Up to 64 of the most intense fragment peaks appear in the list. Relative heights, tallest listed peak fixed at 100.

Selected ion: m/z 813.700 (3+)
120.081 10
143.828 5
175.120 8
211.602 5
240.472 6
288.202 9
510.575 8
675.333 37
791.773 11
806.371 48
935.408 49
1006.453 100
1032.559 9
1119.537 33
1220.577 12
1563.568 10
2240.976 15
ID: FDEKQQEANETLAEMEEELR, high
PTMs: none | Monoisotopic mass: 2438.0907 Da | Explained intensity: 81% | Backbone bonds with an ion: 8 of 19 | Protein's organism: Homo sapiens | Residues the ladder does not order: F1-E10
Peaks accounted for:
120.081 10 Imm-F
143.828 5 ?
175.120 8 y1
211.602 5 ?
240.472 6 ?
288.202 9 y2
510.575 8 ?
675.333 37 y5
791.773 11 ?
806.371 48 y6
935.408 49 y7
1006.453 100 y8
1032.559 9 ?
1119.537 33 y9
1220.577 12 y10
1563.568 10 ?
2240.976 15 ?

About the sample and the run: This one is from Homo sapiens. Fragmentation: HCD.